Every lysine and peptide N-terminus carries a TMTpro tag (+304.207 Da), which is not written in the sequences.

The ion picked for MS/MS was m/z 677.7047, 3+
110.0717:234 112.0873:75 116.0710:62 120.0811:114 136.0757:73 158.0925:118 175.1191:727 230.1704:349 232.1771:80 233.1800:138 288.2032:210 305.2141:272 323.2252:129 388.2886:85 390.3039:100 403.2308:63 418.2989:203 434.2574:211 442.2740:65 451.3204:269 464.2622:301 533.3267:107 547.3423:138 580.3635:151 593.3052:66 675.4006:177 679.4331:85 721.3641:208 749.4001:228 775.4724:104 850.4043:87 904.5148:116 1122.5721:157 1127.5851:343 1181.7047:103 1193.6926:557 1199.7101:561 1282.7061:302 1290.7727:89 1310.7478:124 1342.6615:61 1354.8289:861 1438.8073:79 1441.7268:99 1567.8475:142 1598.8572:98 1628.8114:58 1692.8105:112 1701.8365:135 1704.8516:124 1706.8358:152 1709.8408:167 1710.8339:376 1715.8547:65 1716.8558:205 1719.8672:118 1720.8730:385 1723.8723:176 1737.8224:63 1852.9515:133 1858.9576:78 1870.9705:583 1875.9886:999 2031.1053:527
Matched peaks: [(175.12, "y1"), (464.26, "y4"), (593.31, "y5"), (721.36, "y6"), (850.40, "y7"), (1282.71, "y8"), (434.26, "b1"), (533.33, "b2"), (749.40, "b4"), (1181.70, "b5"), (1310.75, "b6"), (1438.81, "b7"), (1567.85, "b8"), (158.09, "y1-17"), (2031.11, "prec"), (112.09, "Imm-R-17"), (120.08, "Imm-F"), (305.21, "cleaved tag")]
Peptide candidates:
#1 EVTDKEQEFAAR [very high, 99%]
PTMs: only the fixed ones
Elemental formula: C76[13C]14H145N19[15N]4O29
Monoisotopic mass: 2030.0930 Da
Mass error: -0.3 ppm
Share of listed intensity explained: 28%
Protein: Band 4.1-like protein 3 (EPB41L3, Q9Y2J2)
Position in protein: 61-72
Stretches of unproven order: T3-D4, F9-A11

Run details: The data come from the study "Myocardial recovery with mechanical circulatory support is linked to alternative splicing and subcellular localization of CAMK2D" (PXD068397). Sample origin: Homo sapiens. Digestion of the proteins employed trypsin. Instrument of acquisition: Q Exactive HF-X. Charge deconvolution was applied to those fragments whose charge was readable.